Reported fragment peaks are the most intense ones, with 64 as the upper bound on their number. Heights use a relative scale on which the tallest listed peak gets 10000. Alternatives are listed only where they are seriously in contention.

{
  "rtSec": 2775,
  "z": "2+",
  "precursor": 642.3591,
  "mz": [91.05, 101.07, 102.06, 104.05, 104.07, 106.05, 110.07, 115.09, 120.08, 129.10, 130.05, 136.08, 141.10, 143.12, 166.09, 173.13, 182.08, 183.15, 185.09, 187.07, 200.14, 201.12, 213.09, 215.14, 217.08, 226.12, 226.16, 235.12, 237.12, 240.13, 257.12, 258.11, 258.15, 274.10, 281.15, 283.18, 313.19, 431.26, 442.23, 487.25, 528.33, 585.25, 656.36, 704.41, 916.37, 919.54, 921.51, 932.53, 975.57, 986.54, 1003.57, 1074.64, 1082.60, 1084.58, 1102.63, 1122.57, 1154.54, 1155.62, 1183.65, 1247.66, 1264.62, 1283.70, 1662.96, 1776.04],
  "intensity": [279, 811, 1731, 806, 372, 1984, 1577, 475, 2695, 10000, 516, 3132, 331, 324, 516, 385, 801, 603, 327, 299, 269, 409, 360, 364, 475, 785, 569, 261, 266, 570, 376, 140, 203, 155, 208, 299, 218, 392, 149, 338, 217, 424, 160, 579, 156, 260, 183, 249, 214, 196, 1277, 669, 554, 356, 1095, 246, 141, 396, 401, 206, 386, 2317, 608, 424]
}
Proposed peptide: KAYNLRSVAVY
Estimated probability: 0.99
Molecular formula: C59H94N16O16 | Calculated monoisotopic mass: 1282.7034 Da | Error: +0.2 ppm | Explained intensity: 24% | Backbone bonds with an ion: 6 of 10 | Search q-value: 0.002 | Protein: ATP-dependent RNA helicase DDX42 (DDX42, Q86XP3) | Residues: 351-361 | Precursor neutral mass: 1282.704 Da | Order taken from the database: N4-V8
Peak annotations:
- 182.08: y1+ +Y
- 281.15: y2+ +V
- 921.51: y8+
- 1084.58: y9+ +Y
- 1155.62: y10+ +A
- 200.14: b2+ +KA
- 932.53: b8+
- 1003.57: b9+ +A
- 1102.63: b10+ +V
- 986.54: b9-NH3+
- 975.57: a9+
- 1074.64: a10+
- 1283.70: parent+
- 136.08: imm. Y

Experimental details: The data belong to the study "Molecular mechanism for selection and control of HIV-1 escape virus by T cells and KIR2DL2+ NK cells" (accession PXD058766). Species in the dataset: Homo sapiens and Human immunodeficiency virus 1. Recorded for this sample: strain: CD4.221-C*12:02; material: B lymphoblastoid cells; treatment: HIV-1 NL4-3 PolV472A infection; genotype: virus Pol V472A mutant; time: 3 days post infection; extract: HLA class I peptides (W6/32 immunoprecipitation); fraction: even fraction pool. Measurement was carried out with no protease digestion. These spectra were measured on Q Exactive HF.